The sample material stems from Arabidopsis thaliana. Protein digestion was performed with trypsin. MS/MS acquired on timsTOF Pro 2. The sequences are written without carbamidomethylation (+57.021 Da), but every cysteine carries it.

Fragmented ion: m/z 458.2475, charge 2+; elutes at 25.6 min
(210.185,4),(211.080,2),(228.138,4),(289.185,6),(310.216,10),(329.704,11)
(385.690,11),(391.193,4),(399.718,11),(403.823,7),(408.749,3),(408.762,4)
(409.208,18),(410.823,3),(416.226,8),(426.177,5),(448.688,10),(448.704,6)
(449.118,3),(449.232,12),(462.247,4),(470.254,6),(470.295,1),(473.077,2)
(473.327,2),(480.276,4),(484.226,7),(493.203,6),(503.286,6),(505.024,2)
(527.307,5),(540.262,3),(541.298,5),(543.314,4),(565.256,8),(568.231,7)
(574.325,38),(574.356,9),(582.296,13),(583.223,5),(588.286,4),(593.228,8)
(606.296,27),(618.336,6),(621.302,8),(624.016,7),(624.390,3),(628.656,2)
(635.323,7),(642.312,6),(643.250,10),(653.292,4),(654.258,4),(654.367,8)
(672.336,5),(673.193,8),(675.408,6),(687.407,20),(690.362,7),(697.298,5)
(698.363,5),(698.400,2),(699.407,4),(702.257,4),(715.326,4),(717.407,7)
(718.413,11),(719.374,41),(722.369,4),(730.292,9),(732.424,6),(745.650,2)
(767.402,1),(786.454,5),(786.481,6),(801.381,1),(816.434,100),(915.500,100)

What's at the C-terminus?
It is lysine (K).

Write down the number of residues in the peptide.
8 residues.

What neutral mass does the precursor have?
First m/z − 1.00728, then × 2: 914.480 Da.

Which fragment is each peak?
ion	m/z
b3	310.216
y4	493.203
y5	606.296
b6	698.363
y6	719.374
y7	816.434
precursor	915.500

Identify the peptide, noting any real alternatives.
VPLIN(deam)CAK [0.85]

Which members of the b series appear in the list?
b3 and b6.